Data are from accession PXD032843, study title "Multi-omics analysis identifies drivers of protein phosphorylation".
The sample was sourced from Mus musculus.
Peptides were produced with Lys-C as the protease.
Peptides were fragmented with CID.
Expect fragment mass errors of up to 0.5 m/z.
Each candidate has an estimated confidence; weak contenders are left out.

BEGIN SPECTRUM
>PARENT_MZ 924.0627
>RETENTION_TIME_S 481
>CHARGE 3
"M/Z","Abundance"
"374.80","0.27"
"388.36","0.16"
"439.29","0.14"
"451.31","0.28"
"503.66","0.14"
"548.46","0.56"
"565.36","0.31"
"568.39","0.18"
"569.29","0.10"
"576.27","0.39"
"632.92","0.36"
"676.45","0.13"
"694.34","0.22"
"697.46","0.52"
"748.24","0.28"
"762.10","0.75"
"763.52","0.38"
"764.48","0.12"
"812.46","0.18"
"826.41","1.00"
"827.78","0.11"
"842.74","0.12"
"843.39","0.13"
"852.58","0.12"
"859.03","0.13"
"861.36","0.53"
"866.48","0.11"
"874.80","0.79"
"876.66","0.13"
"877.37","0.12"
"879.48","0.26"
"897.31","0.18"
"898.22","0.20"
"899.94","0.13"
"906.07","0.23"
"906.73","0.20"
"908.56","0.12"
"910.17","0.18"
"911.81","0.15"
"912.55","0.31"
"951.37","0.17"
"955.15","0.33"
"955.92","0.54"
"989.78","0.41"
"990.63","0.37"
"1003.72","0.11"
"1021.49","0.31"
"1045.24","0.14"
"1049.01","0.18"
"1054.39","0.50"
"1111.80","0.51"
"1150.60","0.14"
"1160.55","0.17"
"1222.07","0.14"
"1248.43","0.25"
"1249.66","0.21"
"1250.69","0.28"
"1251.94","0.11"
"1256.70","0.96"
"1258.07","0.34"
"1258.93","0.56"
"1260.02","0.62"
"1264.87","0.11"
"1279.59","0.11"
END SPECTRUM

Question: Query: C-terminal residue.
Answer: Lysine (K)

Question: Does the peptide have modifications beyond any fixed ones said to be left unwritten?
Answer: Yes, the peptide bears a TMTpro tag on the N-terminus, phosphorylation on S14 and a TMTpro tag on K17.

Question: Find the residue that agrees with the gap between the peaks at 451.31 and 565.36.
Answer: The gap comes to 114.05. The residue that fits is asparagine (N), residue mass 114.04.

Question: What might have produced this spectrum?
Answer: [+304.2071]-RDGDEEEEEEEEES[+79.9663]ENK[+304.2071]
Conf.: confident
Also possible: none

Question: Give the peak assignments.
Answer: 374.80 (b(4)++) | 439.29 (b(5)++) | 451.31 (y(1)) | 503.66 (b(6)++) | 548.46 (a(2)) | 565.36 (y(2)) | 568.39 (b(7)++) | 576.27 (b(2)) | 632.92 (b(8)++) | 694.34 (y(3)) | 697.46 (b(9)++) | 748.24 (b(4)) | 762.10 (b(10)++) | 826.41 (b(11)++) | 843.39 (y(4)-H2O) | 861.36 (y(4)) | 877.37 (b(5)) | 955.15 (b(13)++) | 989.78 (b(14)-H3PO4++) | 1021.49 (y(6)-H3PO4) | 1049.01 (y(15)-H3PO4++) | 1054.39 (b(15)-H3PO4++) | 1150.60 (y(7)-H3PO4) | 1160.55 (b(16)++) | 1248.43 (y(7)) | 1279.59 (y(8)-H3PO4)

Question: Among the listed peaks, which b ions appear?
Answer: b2, b4, b5, b6, b7, b8, b9, b10, b11, b13 and b16.